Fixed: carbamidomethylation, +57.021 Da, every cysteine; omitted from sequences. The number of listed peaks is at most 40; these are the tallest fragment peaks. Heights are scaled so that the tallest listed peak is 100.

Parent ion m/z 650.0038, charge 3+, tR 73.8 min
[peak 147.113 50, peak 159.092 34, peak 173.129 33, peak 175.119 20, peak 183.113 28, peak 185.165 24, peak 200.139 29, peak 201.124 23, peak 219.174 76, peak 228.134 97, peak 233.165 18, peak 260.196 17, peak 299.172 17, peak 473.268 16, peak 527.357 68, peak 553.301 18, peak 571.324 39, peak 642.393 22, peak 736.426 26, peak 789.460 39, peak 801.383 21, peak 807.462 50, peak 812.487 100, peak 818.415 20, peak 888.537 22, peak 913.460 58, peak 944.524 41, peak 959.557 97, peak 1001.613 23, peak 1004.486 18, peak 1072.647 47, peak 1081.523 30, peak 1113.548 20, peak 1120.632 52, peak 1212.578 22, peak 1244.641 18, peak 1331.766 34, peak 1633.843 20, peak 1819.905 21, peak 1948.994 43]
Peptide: KADEFLNWHALFESIK
How sure: 99%
Theoretical neutral mass: 1946.9890 Da
Precursor mass error: +0.3 ppm
Share of listed intensity explained: 31%
Backbone bonds with an ion: 11 of 15
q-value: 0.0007
Protein match: Keratinocyte differentiation-associated protein (KRTDAP, P60985)
Protein positions: 59-74
Taxon: Homo sapiens
Residues the ladder does not order: E4-L6, L11-E13
Peak labels:
y1	147.113
y7	807.462
y8	944.524
y7-H2O	789.460
Imm-W	159.092
b2	200.139
b2-NH3	183.113
y6	736.426
b10	1212.578
b13++	801.383
y15	1819.905
y13	1633.843
b7	818.415
y10	1244.641
b8	1004.486
y2	260.196

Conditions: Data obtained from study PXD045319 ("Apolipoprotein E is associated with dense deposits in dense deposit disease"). The sample material stems from Homo sapiens. Conditions of this sample: material: laser-microdissected glomeruli (FFPE kidney biopsy); clinical group: dense deposit disease. The digest was prepared with trypsin.